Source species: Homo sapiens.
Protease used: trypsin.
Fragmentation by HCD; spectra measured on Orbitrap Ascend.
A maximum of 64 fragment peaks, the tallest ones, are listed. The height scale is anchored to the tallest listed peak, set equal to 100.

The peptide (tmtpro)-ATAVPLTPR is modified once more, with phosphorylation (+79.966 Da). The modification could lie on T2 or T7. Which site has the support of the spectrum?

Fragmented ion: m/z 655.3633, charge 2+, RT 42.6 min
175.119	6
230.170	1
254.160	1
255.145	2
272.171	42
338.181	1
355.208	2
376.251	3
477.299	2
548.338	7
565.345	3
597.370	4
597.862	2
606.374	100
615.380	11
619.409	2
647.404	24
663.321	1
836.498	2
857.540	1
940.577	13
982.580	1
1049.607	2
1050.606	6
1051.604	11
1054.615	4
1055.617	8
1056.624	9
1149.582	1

Site: T7. Peptide: (tmtpro)-ATAVPLT(ph)PR. With the modification on T7 there is a fit to b2 at 477.299, b3 at 548.338 and b4 at 647.404; with it on T2 there is not.

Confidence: 99%
Annotation: 175.119 -> y1; 254.160 -> y2-H2O; 255.145 -> y2-NH3; 272.171 -> y2; 355.208 -> y3-H3PO4; 376.251 -> b1; 477.299 -> b2; 548.338 -> b3; 565.345 -> y5-H3PO4; 606.374 -> prec-H3PO4 2+; 619.409 -> a4; 647.404 -> b4; 663.321 -> y5; 836.498 -> y8-H3PO4; 857.540 -> b6; 940.577 -> b7-H3PO4